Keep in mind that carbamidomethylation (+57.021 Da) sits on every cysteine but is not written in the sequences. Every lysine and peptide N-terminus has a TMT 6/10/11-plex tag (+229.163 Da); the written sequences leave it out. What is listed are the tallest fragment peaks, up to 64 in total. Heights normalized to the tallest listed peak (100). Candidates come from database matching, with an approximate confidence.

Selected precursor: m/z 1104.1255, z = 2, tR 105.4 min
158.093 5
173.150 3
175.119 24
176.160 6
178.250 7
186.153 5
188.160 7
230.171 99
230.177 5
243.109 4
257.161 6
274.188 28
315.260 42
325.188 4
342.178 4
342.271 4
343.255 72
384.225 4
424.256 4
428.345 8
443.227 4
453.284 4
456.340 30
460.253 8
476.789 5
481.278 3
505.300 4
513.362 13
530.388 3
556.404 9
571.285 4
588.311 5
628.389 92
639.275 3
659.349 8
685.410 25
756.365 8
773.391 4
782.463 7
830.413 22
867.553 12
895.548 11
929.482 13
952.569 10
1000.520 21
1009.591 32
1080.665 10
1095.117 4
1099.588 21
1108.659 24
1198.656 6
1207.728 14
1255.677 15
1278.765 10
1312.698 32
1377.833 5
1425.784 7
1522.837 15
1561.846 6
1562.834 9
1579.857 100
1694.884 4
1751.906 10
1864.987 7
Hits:
#1 LLGDGPLGGVVAVGNAQGEVR: confident, 99%
PTMs: only the fixed ones
Formula: C93[13C]4H164N27[15N]O30
Calculated mass: 2206.2273 Da
Error: +4.2 ppm
Matched intensity: 93%
Observed mass: 2206.236 Da
Ions assigned:
158.093 5 y1-NH3
173.150 3 ?
175.119 24 y1
176.160 6 ?
178.250 7 ?
186.153 5 ?
188.160 7 ?
230.171 99 intact tag
230.177 5 ?
243.109 4 GNA internal
257.161 6 y2-NH3
274.188 28 y2
315.260 42 a1
325.188 4 GPLG internal
342.178 4 AVGN internal
342.271 4 ?
343.255 72 b1
384.225 4 ?
424.256 4 PLGGV internal
428.345 8 a2
443.227 4 y4-NH3
453.284 4 ?
456.340 30 b2
460.253 8 y4
476.789 5 ?
481.278 3 ?
505.300 4 ?
513.362 13 b3
530.388 3 ?
556.404 9 ?
571.285 4 y5-NH3
588.311 5 y5
628.389 92 b4
639.275 3 ?
659.349 8 y6
685.410 25 b5
756.365 8 y7-NH3
773.391 4 y7
782.463 7 b6
830.413 22 y8
867.553 12 a7
895.548 11 b7
929.482 13 y9
952.569 10 b8
1000.520 21 y10
1009.591 32 b9
1080.665 10 a10
1095.117 4 prec-H2O²⁺
1099.588 21 y11
1108.659 24 b10
1198.656 6 y12
1207.728 14 b11
1255.677 15 y13
1278.765 10 b12
1312.698 32 y14
1377.833 5 b13
1425.784 7 y15
1522.837 15 y16
1561.846 6 y17-H2O
1562.834 9 y17-NH3
1579.857 100 y17
1694.884 4 y18
1751.906 10 y19
1864.987 7 y20

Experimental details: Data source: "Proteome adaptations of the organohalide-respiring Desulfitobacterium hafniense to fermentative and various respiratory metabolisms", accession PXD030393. Sample: Desulfitobacterium hafniense DCB-2. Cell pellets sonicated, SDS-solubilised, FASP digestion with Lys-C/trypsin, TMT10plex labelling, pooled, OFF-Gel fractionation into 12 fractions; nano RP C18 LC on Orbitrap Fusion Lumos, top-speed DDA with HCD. The sample was digested using trypsin. Run on Orbitrap Fusion Lumos, fragmented with HCD.